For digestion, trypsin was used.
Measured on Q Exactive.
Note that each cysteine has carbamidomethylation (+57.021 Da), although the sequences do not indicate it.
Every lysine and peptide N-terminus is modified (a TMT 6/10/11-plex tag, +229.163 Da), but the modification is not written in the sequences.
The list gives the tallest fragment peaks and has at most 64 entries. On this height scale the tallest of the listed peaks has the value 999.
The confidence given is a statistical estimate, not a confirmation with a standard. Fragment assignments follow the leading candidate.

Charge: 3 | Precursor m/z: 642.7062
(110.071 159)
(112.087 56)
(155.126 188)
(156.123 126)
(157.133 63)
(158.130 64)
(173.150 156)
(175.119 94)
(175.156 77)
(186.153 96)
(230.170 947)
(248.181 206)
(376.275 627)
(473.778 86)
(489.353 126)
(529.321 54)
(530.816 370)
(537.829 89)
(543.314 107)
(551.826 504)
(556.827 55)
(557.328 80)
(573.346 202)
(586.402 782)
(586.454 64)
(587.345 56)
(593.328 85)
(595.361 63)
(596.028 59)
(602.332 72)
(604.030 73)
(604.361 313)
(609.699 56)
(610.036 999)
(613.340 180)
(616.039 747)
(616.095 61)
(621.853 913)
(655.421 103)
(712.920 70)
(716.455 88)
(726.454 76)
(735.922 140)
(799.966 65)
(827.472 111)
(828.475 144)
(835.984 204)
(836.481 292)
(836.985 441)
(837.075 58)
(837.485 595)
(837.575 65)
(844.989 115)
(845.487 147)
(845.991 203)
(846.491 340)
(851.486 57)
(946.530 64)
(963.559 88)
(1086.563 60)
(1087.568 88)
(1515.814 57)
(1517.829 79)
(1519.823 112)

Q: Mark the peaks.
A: p-H3PO4+++ (610.036), b7-H3PO4++ (621.853), y3+ (586.402), b5++ (551.826), y2+ (489.353), b5-NH3++ (543.314), y4-H3PO4+ (655.421), b2+ (716.455), b4++ (473.778), y5-H3PO4+ (726.454), b6++ (587.345), imm(R-NH3) (112.087), y8-H3PO4++ (556.827)

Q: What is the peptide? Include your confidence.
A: KETERAS(+79.97)PIK - 99%

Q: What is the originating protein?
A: Microtubule-associated protein 4 (MAP4, P27816), residues 352 to 361.

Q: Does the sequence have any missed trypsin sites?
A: n = 2; after K1 and R5.

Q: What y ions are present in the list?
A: y2 and y3.